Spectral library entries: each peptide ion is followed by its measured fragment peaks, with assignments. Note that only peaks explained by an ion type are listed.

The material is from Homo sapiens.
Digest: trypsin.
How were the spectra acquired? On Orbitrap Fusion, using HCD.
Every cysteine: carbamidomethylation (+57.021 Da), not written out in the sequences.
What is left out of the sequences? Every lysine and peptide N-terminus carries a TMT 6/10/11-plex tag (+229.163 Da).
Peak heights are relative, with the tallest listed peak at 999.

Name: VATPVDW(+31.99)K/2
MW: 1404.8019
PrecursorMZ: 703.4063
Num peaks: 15
230.169 999 tag ion
301.243 227 a1
329.237 285 b1
372.281 49 a2
376.274 393 y1
400.274 305 b2
473.324 71 a3
483.313 35 b3-H2O
501.323 245 b3
577.315 124 y2-NH3
594.343 255 y2
812.466 105 b6
905.491 259 y5
1006.540 96 y6
1077.574 142 y7
Estimated confidence: high

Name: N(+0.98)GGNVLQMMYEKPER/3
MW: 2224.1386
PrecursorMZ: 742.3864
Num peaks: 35
136.075 161 immonium Y
175.119 583 y1
230.169 961 tag ion
242.148 123 int. LQ
345.193 190 b1
379.739 273 y4++
384.187 117 y3-NH3
401.212 305 y3
459.234 159 b3
545.284 147 a4
573.280 908 b4
644.355 325 a5
654.339 66 b5-H2O
656.827 89 y8++
672.350 999 b5
736.702 124 p-NH3+++
758.469 198 y4
777.392 71 y10++
785.435 436 b6
887.503 151 y5
912.455 93 y13++
912.974 69 b12++
913.487 564 b7
940.974 119 y14++
1025.993 150 b14++
1033.529 81 y6-NH3
1044.522 157 b8
1050.572 268 y6
1175.564 80 b9
1181.615 308 y7
1312.657 319 y8
1423.679 97 y9-NH3
1440.721 276 y9
1467.657 108 b11
1553.776 134 y10
Estimated confidence: very high

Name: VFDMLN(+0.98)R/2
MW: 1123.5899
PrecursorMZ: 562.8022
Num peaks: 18
120.081 77 immonium F
157.108 35 y1-H2O
158.092 143 y1-NH3
175.118 999 y1
230.169 529 tag ion
273.119 179 y2-NH3
290.145 84 y2
301.243 78 a1
329.235 134 b1
386.199 50 y3-NH3
394.142 45 int. FDM
403.228 245 y3
534.269 273 y4
591.331 397 b3
649.296 86 y5
722.375 150 b4
796.363 72 y6
835.449 45 b5
Estimated confidence: very high

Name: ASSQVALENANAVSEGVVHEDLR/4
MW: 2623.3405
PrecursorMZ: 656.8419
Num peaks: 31
157.133 98 int. AL-CO
158.092 169 y1-NH3
175.118 127 y1
185.128 63 int. AL
186.087 247 int. NA
230.169 251 tag ion
243.134 60 int. LE
257.123 72 int. ANA
288.202 560 y2
300.129 52 int. NAN
301.206 59 b1
371.167 60 int. NANA
382.133 50 int. HED
388.237 79 b2
403.228 74 y3
457.260 71 b3-H2O
475.270 133 b3
570.782 60 y10++
575.334 125 a4
585.318 74 b4-H2O
603.328 999 b4
669.328 184 y5
702.397 371 b5
768.395 172 y6
773.433 505 b6
886.513 70 b7
924.487 228 y8
1053.531 96 y9
1140.556 444 y10
1239.626 174 y11
1310.671 59 y12
Estimated confidence: very high